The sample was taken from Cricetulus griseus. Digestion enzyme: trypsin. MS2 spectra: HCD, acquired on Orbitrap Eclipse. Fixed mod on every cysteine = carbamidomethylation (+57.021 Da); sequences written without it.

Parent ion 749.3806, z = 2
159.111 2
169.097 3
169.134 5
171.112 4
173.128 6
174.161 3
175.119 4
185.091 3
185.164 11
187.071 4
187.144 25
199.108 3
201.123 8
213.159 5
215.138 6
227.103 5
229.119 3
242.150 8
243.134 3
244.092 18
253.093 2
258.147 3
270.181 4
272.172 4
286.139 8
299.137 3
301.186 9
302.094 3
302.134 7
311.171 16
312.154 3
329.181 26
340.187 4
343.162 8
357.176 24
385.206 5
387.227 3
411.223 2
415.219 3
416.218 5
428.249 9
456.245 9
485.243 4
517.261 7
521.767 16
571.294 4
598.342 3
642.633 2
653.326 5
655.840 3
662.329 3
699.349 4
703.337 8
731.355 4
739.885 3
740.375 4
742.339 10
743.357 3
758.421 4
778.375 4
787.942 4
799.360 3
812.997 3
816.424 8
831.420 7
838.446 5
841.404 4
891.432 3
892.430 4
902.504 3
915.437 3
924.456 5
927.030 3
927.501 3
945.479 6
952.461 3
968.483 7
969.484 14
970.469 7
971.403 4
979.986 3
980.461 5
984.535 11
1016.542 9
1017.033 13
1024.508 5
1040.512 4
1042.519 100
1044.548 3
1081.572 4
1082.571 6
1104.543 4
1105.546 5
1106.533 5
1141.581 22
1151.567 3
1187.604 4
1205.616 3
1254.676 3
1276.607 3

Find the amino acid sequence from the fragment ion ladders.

The precursor's neutral mass is 1496.747 Da, given m/z 749.3806 and charge 2+.

y ladder, starting at 19.018 for water plus a proton, read from the C-terminus:
y ion 301.186: +282.168 = a gap, not read here
y ion 416.218: +115.032 = D
y ion 517.261: +101.043 = T
y ion 703.337: +186.076 = W
y ion 816.424: +113.087 = L/I
y ion 945.479: +129.055 = E
y ion 1042.519: +97.040 = P
y ion 1141.581: +99.062 = V
y ion 1254.676: +113.095 = L/I
Step from the last y ion to MH+: 243.08 = maybe D + Q, or E + N; order not shown

From a start of one proton (1.007), the b ions read from the N-terminal end:
b ion 187.071: +186.064 = maybe W, or A + D, or E + G; order not shown
b ion 244.092: +57.021 = G
b ion 357.176: +113.084 = L/I
b ion 456.245: +99.069 = V
b ion 1082.571: +626.326 = a gap, not read here

That gives [gap 186.064]GLVPELWTD[gap 282.168]; these steps do not settle the rest. Read L as L or I.

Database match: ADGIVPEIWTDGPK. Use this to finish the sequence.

- AD: calculated 186.064, observed 186.064
- GPK: calculated 282.169, observed 282.168
The whole peptide comes to 1496.751 Da, against 1496.747 measured.

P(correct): 99%
Labelled peaks:
b2: 187.071
b3: 244.092
int. GIV: 270.181
int. DGI: 286.139
y3: 301.186
a4: 329.181
int. PEI: 340.187
b4: 357.176
int. DGIV: 385.206
y4: 416.218
a5: 428.249
b5: 456.245
y5: 517.261
y9^2: 521.767
y10^2: 571.294
y6: 703.337
parent-H2O^2: 740.375
int. PEIWTD: 742.339
y7: 816.424
y8: 945.479
y9-H2O: 1024.508
y9: 1042.519
b10: 1082.571
y10: 1141.581
y11: 1254.676